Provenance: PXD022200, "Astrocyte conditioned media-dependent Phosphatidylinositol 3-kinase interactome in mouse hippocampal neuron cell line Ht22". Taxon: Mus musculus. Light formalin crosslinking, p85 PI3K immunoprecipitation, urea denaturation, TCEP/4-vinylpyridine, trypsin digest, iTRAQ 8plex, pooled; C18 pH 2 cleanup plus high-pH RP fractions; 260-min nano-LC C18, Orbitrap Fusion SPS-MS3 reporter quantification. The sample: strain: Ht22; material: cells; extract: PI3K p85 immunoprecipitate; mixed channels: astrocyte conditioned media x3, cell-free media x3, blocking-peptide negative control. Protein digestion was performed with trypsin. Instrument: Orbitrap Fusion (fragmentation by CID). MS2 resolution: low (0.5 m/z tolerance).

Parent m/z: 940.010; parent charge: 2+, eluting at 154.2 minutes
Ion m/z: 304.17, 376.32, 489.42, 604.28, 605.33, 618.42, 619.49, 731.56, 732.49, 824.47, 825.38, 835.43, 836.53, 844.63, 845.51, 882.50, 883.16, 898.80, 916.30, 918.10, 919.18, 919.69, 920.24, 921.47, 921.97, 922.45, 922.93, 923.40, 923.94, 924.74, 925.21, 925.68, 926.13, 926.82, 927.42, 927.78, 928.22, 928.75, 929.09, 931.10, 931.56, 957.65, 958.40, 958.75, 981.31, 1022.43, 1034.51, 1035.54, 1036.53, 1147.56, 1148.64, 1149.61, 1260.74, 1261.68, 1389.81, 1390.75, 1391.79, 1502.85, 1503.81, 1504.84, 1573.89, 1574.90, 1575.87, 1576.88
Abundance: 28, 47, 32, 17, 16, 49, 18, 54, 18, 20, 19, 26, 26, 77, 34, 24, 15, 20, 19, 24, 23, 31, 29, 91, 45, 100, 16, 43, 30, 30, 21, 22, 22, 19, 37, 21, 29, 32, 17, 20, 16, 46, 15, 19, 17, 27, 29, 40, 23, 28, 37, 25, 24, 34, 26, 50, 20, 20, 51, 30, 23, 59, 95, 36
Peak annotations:
- y2 +ER, 304.17
- y4 +WN[+0.9840], 605.33
- y6 +TE, 835.43
- y7 +S, 922.45
- y8 +I, 1035.54
- y9 +L, 1148.64
- y10 +I, 1261.68
- y11 +E, 1390.75
- y12 +I, 1503.81
- b1 +[+304.2054]-A, 376.32
- b2 +I, 489.42
- b3 +E, 618.42
- b4 +I, 731.56
- b5 +L, 844.63
- b6 +I, 957.65
- b11, 1575.87
- parent-H2O^2, 931.10
- b3 M+1, 619.49
- b4 M+1, 732.49
- b5 M+1, 845.51
- y8 M+1, 1036.53
- y9 M+1, 1149.61
- y11 M+1, 1391.79
- y12 M+1, 1504.84
- b11 M+1, 1576.88
Match: [+304.2054]-AIEILISTEWN[+0.9840]ER (0.98)
Monoisotopic mass: 1878.0041 Da | Matched intensity: 49% | Cleavages seen: 9 of 12